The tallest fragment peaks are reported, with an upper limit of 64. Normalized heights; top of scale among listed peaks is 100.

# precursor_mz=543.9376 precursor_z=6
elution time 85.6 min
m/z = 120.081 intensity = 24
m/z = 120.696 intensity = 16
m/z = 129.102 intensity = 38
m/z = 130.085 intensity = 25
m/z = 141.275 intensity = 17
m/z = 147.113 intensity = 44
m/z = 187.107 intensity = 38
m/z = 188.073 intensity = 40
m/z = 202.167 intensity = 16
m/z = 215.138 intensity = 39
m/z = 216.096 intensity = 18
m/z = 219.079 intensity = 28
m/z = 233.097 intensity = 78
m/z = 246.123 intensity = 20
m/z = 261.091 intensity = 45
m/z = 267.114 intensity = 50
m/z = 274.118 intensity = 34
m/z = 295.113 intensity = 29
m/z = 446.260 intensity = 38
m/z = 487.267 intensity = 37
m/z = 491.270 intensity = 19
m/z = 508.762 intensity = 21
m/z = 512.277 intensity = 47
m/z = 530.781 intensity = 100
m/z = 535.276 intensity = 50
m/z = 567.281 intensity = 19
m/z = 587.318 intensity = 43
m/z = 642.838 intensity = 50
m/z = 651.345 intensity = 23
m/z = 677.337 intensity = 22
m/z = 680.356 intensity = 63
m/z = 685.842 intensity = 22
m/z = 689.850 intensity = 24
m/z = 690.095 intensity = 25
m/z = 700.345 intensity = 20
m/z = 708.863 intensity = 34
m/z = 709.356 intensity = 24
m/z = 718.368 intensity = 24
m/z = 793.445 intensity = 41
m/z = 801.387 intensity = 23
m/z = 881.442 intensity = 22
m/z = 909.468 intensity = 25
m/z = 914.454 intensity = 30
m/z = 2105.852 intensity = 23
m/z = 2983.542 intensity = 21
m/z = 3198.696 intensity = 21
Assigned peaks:
147.113 y1 +K
567.281 y4 +QYE
487.267 y7 2+ +HLR
530.781 y8 2+ +S
587.318 y9 2+ +L
651.345 y10 2+ +Q
708.863 y11 2+ +D
261.091 b2 +ME
129.102 y1-H2O
130.085 y1-NH3
642.838 y10-NH3 2+
700.345 y11-NH3 2+
233.097 a2
Candidates:
#1 MEEIGRISIEM(ox)HGTLEDQLSHLRQYEK: 0.85
#2 another sequence or form: 0.15
Modified residues: oxidation on M11 | Intensity explained: 37% | Precursor neutral mass: 3257.582 Da | Residues the ladder does not order: M1-E2, E3-E16, H21-R23, Q24-E26

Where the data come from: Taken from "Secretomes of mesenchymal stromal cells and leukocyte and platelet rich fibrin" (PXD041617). The biological material was derived from Homo sapiens. Sample details: material: L-PRF conditioned medium; extract: conditioned medium, 3 kDa ultrafiltration. The sample was digested using trypsin. The peptide ions were fragmented by HCD; the mass spectrometer was LTQ Orbitrap Elite.